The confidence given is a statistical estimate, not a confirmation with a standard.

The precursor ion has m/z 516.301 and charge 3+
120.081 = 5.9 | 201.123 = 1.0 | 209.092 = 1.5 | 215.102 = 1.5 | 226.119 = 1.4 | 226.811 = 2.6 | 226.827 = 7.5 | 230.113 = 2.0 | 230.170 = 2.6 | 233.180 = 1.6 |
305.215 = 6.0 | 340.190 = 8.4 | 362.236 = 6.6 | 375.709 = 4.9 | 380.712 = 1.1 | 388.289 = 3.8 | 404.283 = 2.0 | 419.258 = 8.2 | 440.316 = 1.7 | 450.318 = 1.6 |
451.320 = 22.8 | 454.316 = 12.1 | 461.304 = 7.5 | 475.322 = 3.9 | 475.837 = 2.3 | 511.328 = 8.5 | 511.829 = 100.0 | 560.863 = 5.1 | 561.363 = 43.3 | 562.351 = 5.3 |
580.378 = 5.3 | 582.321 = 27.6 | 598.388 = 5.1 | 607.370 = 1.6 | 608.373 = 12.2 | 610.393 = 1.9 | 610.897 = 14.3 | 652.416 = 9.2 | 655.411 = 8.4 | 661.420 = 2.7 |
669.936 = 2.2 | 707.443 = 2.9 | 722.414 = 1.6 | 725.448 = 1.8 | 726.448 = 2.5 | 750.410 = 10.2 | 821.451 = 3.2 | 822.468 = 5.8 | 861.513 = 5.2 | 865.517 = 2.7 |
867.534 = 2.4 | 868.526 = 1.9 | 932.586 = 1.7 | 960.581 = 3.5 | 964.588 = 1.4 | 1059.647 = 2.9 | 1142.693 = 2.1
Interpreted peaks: 451.320 -> y(1) +K(+304.21) | 598.388 -> y(2) +F | 655.411 -> y(3) +G | 726.448 -> y(4) +A | 868.526 -> y(6) +AA | 419.258 -> b(1) +(+304.21)-N | 582.321 -> b(2) +Y | 750.410 -> b(4) +PA | 821.451 -> b(5) +A | 580.378 -> y(2)-H2O | 722.414 -> a(4) | 120.081 -> Imm-F | 305.215 -> whole tag
Proposed sequence: (+304.21)-NYPAAAGFK(+304.21) [99%]
Mods: a TMTpro tag on the N-terminus and a TMTpro tag on K9; Elemental formula: C60[13C]14H113N13[15N]4O18; Calculated monoisotopic mass: 1545.8801 Da; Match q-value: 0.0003; Taxon: Bdellovibrio bacteriovorus; Observed mass: 1545.881 Da; Residues the ladder does not order: none

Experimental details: Organism(s): Bdellovibrio bacteriovorus HD100. Digestion enzyme: trypsin. MS used: Orbitrap Fusion Lumos.